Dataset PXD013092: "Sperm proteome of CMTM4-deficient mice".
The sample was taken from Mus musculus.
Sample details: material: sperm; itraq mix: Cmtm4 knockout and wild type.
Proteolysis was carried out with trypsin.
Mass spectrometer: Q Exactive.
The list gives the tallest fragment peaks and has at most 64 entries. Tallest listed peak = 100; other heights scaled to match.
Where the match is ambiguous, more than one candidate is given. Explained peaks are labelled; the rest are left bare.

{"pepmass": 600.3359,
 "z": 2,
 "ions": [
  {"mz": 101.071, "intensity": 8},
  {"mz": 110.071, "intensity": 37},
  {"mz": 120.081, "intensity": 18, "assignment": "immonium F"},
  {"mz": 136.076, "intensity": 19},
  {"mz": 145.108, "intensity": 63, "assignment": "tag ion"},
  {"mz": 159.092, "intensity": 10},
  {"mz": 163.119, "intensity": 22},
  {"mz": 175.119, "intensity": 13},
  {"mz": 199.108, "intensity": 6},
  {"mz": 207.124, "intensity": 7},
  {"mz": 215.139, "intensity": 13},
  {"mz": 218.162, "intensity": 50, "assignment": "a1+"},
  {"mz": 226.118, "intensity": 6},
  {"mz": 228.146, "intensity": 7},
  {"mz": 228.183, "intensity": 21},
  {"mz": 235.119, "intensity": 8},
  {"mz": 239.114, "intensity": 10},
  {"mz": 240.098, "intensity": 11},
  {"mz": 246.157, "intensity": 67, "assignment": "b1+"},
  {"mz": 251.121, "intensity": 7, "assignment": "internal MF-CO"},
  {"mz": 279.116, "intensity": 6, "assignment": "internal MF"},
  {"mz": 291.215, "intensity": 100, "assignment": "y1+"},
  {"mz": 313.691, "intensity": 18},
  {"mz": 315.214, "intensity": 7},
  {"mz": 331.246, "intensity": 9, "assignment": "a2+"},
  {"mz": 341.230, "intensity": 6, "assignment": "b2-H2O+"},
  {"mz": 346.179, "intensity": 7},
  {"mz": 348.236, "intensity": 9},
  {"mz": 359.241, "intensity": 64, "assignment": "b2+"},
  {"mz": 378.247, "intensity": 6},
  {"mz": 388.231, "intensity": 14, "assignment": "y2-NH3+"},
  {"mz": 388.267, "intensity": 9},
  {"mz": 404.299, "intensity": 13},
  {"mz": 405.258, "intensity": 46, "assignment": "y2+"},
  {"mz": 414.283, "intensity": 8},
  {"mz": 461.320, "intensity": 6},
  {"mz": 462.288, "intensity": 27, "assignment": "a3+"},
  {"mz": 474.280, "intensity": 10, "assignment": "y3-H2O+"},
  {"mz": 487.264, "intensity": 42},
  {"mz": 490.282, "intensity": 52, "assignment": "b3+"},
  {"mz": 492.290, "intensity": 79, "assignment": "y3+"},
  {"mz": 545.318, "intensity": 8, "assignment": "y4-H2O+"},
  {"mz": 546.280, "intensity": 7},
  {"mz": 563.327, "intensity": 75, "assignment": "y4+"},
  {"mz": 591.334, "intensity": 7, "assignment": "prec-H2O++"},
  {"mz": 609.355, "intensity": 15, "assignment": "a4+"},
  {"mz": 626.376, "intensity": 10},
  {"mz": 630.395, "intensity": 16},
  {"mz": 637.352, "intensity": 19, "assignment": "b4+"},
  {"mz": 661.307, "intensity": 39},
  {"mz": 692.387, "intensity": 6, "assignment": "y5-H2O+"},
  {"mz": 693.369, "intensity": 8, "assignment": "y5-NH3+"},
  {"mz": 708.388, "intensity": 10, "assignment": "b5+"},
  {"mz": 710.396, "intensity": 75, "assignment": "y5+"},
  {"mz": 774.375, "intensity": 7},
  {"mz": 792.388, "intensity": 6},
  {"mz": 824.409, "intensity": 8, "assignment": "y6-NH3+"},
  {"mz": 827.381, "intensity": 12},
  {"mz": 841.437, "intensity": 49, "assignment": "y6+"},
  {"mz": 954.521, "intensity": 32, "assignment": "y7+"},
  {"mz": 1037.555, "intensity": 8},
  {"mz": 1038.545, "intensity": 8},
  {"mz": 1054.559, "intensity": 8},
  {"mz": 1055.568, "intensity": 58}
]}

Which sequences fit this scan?
[+144.1021]-TLMFASNK[+144.1021]
Reliability: secure

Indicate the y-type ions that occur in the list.
y1, y2, y3, y4, y5, y6 and y7.

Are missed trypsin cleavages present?
Zero.

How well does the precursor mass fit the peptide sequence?
With a calculated m/z of 600.3385, the error comes to -4.3 ppm.